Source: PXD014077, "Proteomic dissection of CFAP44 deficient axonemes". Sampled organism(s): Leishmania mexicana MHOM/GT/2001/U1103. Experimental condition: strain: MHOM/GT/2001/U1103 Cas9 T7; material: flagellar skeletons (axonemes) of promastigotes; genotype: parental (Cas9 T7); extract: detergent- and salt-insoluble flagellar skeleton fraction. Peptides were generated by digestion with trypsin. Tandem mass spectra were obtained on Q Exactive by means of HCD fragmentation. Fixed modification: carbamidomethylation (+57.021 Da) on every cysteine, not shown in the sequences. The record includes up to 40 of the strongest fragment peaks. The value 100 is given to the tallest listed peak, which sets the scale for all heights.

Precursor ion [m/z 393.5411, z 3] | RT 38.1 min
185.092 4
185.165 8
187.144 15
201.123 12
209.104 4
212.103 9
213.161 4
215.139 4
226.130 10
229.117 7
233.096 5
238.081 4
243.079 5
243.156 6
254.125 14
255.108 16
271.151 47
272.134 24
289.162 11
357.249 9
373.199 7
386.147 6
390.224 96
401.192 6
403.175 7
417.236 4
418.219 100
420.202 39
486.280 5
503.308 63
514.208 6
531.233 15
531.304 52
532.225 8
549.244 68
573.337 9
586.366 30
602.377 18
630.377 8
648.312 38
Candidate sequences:
1) RNFLVEMNR (prob. 0.99)
Modified residues: none
Calculated monoisotopic mass: 1177.6026 Da
Precursor mass error: -1.0 ppm
Matched intensity: 80%
Bonds covered: 6 of 8
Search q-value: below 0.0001
Taxon: Leishmania mexicana
Neutral mass: 1177.601 Da
Residues whose order the peaks leave open: R1-N2, N8-R9
Interpreted peaks:
185.165 internal LV-CO
201.123 internal VE-CO
213.161 internal LV
229.117 internal VE
243.156 a2
254.125 b2-NH3
271.151 b2
272.134 y2-NH3
289.162 y2
390.224 a3
401.192 b3-NH3
403.175 y3-NH3
418.219 b3
420.202 y3
503.308 a4
531.233 y4-H2O
531.304 b4
549.244 y4
602.377 a5
630.377 b5
648.312 y5